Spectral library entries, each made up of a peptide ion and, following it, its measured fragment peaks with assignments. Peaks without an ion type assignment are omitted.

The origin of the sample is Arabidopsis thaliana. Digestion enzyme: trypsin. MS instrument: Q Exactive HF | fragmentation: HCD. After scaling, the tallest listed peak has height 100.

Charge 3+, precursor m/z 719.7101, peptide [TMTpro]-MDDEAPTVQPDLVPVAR
101.072[14] [immonium Q],102.056[19] [immonium E],171.113[16] [int VA],175.119[32] [y1+],181.097[39] [int PT-H2O]
183.113[6] [int TV-H2O],197.129[10] [int VP],199.108[21] [int PT],201.124[8] [int TV],213.087[24] [int PD]
246.157[8] [y2+],280.166[8] [int PTV-H2O],298.176[8] [int PTV],305.215[23] [intact tag],326.172[16] [int PDL]
425.249[16] [y4-NH3+],426.235[7] [int PTVQ],436.254[8] [b1+],442.278[47] [y4+],488.783[12] [y9-H2O++]
541.346[9] [y5+],551.282[11] [b2+],654.430[34] [y6+],666.309[32] [b3+],769.460[14] [y7+]
795.352[63] [b4+],866.518[100] [y8+],994.566[18] [y9+]
Certainty: almost certain

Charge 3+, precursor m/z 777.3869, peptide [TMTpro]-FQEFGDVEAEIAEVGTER
102.056[18] [immonium E],120.081[100] [immonium F],158.093[7] [y1-NH3+],173.093[13] [int EA-CO],175.119[33] [y1+]
183.077[6] [int EA-H2O],201.088[11] [int EA],201.123[6] [int VE-CO],205.097[6] [int FG],229.119[14] [int VE]
304.162[5] [y2+],305.214[11] [intact tag],320.125[21] [int FGD],330.129[6] [int EAE],405.209[5] [y3+]
452.282[22] [b1+],462.230[35] [y4+],561.301[25] [y5+],580.341[33] [b2+],681.392[14] [a3+]
690.344[22] [y6+],692.362[5] [b3-NH3+],709.384[79] [b3+],761.377[61] [y7+],856.458[10] [b4+]
874.462[29] [y8+],913.477[10] [b5+],1003.508[27] [y9+],1028.499[77] [b6+]
Certainty: almost certain

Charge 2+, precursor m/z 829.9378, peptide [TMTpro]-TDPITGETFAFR
102.055[2] [immonium E],112.087[3] [immonium R-NH3],120.081[9] [immonium F],158.092[4] [y1-NH3+],175.119[20] [y1+]
213.087[2] [int DP],288.118[3] [int TGE],305.160[5] [y2-NH3+],305.213[8] [intact tag],322.186[3] [y2+]
376.198[2] [y3-NH3+],378.266[2] [a1+],393.224[3] [y3+],406.261[7] [b1+],498.255[3] [int PITGE]
521.288[41] [b2+],540.292[3] [y4+],618.335[3] [b3+],641.339[12] [y5+],703.431[2] [a4+]
731.423[7] [b4+],827.400[5] [y7+],928.449[5] [y8+],1018.534[4] [b7+],1120.578[5] [y10-H2O+]
1138.586[100] [y10+],1253.617[4] [y11+]
Certainty: almost certain